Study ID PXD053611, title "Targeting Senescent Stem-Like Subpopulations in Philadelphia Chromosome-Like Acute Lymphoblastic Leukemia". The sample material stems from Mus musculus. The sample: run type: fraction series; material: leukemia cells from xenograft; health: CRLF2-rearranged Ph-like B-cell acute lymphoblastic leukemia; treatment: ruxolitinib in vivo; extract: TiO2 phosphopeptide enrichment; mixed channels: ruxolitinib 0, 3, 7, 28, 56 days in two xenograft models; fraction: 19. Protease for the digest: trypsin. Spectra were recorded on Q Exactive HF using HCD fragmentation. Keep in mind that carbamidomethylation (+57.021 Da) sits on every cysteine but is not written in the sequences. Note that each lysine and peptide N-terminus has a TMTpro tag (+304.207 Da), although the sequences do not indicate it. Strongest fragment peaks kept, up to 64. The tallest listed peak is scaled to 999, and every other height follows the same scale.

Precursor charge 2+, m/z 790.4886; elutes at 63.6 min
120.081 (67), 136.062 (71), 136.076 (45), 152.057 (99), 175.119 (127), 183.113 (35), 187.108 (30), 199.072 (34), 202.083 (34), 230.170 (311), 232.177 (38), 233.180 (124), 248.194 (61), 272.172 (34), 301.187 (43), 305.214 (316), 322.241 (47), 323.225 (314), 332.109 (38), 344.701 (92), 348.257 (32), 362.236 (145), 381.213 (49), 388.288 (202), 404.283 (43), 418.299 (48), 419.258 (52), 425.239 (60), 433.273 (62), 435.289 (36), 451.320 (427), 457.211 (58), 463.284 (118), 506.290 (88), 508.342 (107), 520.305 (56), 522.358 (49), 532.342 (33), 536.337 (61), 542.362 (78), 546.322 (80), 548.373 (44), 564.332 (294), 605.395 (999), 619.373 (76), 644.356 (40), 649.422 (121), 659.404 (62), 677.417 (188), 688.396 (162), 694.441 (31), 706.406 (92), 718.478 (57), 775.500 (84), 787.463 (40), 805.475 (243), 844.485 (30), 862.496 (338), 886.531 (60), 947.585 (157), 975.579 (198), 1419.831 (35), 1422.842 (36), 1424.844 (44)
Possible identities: {"GTTIQGLPGK": "99%"}
Modified residues: only the fixed ones
Formula: C58[13C]14H124N14[15N]4O20
Precursor mass error: +2.3 ppm
Matched intensity: 57%
Cleavages seen: 9 of 9
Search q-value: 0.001
Protein: BRCA2-interacting transcriptional repressor EMSY (Emsy, Q8BMB0)
Organism: Mus musculus
Neutral mass: 1578.963 Da
Annotation: [(451.320, "y_1"), (508.342, "y_2"), (605.395, "y_3"), (718.478, "y_4"), (775.500, "y_5"), (362.236, "b_1"), (463.284, "b_2"), (564.332, "b_3"), (677.417, "b_4"), (805.475, "b_5"), (862.496, "b_6"), (975.579, "b_7"), (886.531, "y_6-NH3"), (546.322, "b_3-H2O"), (659.404, "b_4-H2O"), (787.463, "b_5-H2O"), (844.485, "b_6-H2O"), (435.289, "a_2"), (536.337, "a_3"), (649.422, "a_4"), (947.585, "a_7"), (305.214, "tag ion")]